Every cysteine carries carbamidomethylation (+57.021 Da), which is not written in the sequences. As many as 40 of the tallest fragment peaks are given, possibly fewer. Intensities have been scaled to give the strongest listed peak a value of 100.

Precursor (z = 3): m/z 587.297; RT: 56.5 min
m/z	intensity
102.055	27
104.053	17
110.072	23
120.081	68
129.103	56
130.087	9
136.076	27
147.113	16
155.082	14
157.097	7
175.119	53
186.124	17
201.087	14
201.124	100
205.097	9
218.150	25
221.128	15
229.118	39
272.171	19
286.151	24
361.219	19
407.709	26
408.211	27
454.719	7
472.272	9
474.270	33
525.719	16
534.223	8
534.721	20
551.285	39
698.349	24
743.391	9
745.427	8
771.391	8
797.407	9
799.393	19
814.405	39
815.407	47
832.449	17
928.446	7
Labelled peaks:
102.055: immonium E
120.081: immonium F
129.103: y1-18
130.087: y1-17
147.113: y1
201.087: int. AE
201.124: y2-17
205.097: int. FG
218.150: y2
408.211: b8-17^2+
472.272: b4
551.285: y5
698.349: y6
743.391: b7-18
799.393: y7
815.407: b8-17
832.449: b8
928.446: y8
Suggested sequence: KTEITSTAETFGFEAK
P(correct): 90%
Molecular formula: C78H122N18O28
Calculated mass: 1758.8676 Da
Intensity explained: 54%
Bonds covered: 7 of 15
Species: Homo sapiens
Precursor neutral mass: 1758.869 Da

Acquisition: The sample was sourced from Homo sapiens. Recorded for this sample: material: kidney tissue; method: LC-MS/MS, Q Exactive HF. For digestion, trypsin was used. The peptide ions were fragmented by HCD.